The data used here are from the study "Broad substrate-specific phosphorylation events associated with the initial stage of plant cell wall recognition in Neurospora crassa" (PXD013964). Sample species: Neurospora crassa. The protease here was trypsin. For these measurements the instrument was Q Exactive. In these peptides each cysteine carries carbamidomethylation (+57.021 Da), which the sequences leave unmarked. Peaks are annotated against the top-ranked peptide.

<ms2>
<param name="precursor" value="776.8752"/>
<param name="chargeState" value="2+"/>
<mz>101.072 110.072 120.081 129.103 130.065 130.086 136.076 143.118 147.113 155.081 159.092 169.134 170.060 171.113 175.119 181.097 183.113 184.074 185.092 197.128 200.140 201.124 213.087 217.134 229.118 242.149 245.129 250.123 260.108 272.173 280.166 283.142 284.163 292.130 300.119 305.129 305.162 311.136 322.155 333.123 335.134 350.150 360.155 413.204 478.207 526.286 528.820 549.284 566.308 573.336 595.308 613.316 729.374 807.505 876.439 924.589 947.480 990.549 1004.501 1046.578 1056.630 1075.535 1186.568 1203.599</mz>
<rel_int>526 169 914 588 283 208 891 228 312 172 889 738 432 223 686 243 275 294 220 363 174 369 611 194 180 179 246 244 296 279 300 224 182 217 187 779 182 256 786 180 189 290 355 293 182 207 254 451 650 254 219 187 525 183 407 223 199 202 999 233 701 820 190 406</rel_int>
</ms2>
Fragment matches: 175.119 -> y1, 566.308 -> y4, 729.374 -> y5, 876.439 -> y6, 947.480 -> y7, 1004.501 -> y8, 1075.535 -> y9, 1203.599 -> y10, 350.150 -> b2, 478.207 -> b3, 305.162 -> y2-NH3, 549.284 -> y4-NH3, 1186.568 -> y10-NH3, 322.155 -> a2, 217.134 -> internal PF-CO, 245.129 -> internal PF, 292.130 -> internal YQ, 101.072 -> Imm-Q, 120.081 -> Imm-F, 136.076 -> Imm-Y, 159.092 -> Imm-W
Likeliest peptide: WYQAGAFYPFFR
Confidence in the match: very high, 99%
PTMs: none
Theoretical neutral mass: 1551.7299 Da
Cleavages seen: 8 of 11
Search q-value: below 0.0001